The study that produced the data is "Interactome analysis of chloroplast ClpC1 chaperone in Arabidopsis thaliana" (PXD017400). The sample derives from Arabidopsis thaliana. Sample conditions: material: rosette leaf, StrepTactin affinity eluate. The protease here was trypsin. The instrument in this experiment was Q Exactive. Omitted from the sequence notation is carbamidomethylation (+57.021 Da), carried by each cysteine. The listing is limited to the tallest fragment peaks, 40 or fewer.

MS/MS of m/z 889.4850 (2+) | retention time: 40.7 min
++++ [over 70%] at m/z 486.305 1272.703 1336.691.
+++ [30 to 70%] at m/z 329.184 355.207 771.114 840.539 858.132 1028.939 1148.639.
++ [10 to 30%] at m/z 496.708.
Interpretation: SQLLSFM(+15.99)DQLIPTIR
Estimated probability: 90%
Modifications: oxidation on M7 | Elemental formula: C79H132N20O24S | Precursor mass error: +6.2 ppm | Matched intensity: 61% | Bonds covered: 4 of 14 | Order taken from the database: S1-L3, S5-D8, Q9-I11, P12-R15
Peak identities:
b3: 329.18
y4: 486.31
y7: 840.54
y11-CH4SO: 1272.70
y11: 1336.69